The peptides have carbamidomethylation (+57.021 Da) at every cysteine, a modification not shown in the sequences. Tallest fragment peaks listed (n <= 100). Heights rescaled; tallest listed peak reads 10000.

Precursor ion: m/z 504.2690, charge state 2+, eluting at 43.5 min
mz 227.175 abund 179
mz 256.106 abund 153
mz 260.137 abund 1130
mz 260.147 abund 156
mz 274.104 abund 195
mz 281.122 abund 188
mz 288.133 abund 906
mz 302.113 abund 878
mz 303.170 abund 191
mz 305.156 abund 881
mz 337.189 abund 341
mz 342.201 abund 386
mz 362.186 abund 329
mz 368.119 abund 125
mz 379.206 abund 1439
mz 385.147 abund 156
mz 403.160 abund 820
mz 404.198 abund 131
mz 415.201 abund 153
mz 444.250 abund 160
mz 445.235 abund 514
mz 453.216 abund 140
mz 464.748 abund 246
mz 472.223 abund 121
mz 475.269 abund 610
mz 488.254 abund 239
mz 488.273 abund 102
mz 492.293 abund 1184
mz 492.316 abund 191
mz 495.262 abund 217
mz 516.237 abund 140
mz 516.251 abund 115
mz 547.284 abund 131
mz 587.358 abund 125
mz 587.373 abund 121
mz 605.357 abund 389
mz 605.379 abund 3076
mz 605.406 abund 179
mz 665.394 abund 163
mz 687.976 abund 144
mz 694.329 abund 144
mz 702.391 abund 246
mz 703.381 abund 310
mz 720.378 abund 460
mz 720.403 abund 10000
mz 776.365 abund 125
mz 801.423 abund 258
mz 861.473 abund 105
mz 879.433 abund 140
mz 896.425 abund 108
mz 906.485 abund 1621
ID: TWDILGFR (0.99)
Modifications: none | Calculated monoisotopic mass: 1006.5236 Da | Mass error: -0.2 ppm | Share of listed intensity explained: 83% | Cleavages seen: 5 of 7 | Source protein: biotin--[biotin carboxyl-carrier protein] ligase (CCNA_02014, A0A0H3C9M0) | Taxon: Caulobacter vibrioides | Observed mass: 1006.523 Da | Order not fixed by the main ion series: G6-R8
Matched peaks:
* 227.18 = int(IL)
* 260.14 = a2
* 288.13 = b2
* 302.11 = int(WD)
* 305.16 = y2-NH3
* 342.20 = int(DIL)
* 362.19 = y3-NH3
* 379.21 = y3
* 385.15 = b3-H2O
* 403.16 = b3
* 445.24 = y7-NH3++
* 475.27 = y4-NH3
* 488.25 = a4
* 492.29 = y4
* 495.26 = parent-H2O++
* 516.25 = b4
* 605.38 = y5
* 702.39 = y6-H2O
* 703.38 = y6-NH3
* 720.40 = y6
* 906.49 = y7

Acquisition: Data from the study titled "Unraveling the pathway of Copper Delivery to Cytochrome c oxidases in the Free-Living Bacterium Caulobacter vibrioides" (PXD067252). The sample was taken from Caulobacter vibrioides NA1000. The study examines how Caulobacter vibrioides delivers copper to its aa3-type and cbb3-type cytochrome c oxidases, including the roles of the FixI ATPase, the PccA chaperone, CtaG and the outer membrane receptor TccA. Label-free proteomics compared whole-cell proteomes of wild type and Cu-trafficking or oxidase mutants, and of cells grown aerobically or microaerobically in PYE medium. Sample details: strain: NA1000; material: whole cells. The proteins were cleaved with trypsin. The instrument in this experiment was timsTOF Pro.